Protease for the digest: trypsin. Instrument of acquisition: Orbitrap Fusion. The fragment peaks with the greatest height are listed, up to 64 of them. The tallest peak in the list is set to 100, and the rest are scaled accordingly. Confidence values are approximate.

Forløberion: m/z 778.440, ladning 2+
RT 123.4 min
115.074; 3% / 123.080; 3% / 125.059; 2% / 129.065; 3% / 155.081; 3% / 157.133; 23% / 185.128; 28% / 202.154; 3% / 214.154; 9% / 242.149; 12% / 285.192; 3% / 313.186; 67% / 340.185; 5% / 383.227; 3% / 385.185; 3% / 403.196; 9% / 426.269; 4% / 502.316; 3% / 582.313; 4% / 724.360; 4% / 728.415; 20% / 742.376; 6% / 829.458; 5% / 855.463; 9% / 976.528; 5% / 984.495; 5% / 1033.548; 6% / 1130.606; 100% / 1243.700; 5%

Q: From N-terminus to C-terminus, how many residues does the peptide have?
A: A total of 14 residues.

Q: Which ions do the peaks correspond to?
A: y4 at 502.316; y6 +PE at 728.415; y7 +T at 829.458; y8 +F at 976.528; y9 +G at 1033.548; y10 +P at 1130.606; y11 +L at 1243.700; b2 +AL at 185.128; b3 +Q at 313.186; b4 +L at 426.269; a2 at 157.133; a3 at 285.192; int(PG) at 155.081; int(LQ-CO) at 214.154; int(LQ) at 242.149; int(PEL) at 340.185; int(PGFT) at 403.196; int(PELIE) at 582.313

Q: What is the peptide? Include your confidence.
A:
  ALQLPGFTPELIEK | firm

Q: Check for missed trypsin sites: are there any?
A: Missed sites: 0.